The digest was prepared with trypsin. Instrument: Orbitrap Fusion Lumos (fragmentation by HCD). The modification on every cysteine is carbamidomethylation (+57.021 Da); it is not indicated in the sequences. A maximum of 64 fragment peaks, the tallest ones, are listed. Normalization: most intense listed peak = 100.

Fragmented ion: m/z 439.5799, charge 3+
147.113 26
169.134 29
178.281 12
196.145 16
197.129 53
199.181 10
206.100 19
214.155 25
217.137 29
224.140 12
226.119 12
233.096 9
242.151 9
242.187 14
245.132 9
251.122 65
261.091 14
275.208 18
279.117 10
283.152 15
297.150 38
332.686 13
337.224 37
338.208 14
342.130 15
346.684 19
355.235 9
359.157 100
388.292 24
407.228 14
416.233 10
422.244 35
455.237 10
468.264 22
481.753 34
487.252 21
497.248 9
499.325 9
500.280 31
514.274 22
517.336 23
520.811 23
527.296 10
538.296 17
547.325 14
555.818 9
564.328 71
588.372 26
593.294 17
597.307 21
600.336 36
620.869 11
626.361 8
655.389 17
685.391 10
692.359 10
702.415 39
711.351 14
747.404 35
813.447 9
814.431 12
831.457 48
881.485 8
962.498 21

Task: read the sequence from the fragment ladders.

The uncharged mass of the precursor at m/z 439.5799 (3+) is 1315.718 Da.

y series, C-terminal residue first, counted from water plus a proton (19.018):
y1 147.113: +128.095 = K
y2 275.208: +128.095 = K
y3 388.292: +113.084 = L/I
y4 517.336: +129.044 = E
y5 588.372: +71.036 = A
y6 702.415: +114.043 = N
y7 831.457: +129.042 = E
y8 962.498: +131.041 = M
The gap from the last y ion to the whole peptide (MH+) is 354.23, which corresponds to a gap, not read here

For the b series, read from the N-terminus and start from a proton (1.007):
b2 242.151: +241.144 = maybe L/I + Q; order not shown
b3 355.235: +113.084 = L/I

What the steps support is <gap 241.144>LMENAELKK; they leave the rest open. L stands for leucine or isoleucine, which have the same mass.

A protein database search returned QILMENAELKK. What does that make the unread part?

- QI: calculated 241.143, observed 241.144
Total: 1315.717 Da calculated, 1315.718 Da from the precursor.

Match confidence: near certain, 99%
Assignments: {"y1": 147.113, "y2": 275.208, "y3": 388.292, "y4": 517.336, "y5": 588.372, "y6": 702.415, "y7": 831.457, "y7^2": 416.233, "y8": 962.498, "y8^2": 481.753, "y9^2": 538.296, "b2": 242.151, "b3": 355.235, "y4-H2O": 499.325, "y6-NH3": 685.391, "y7-H2O": 813.447, "y7-NH3": 814.431, "y7-H2O^2": 407.228, "b2-H2O": 224.140, "b3-H2O": 337.224, "b3-NH3": 338.208, "b4-H2O": 468.264, "b5-H2O": 597.307, "b6-H2O": 711.351, "a2": 214.155}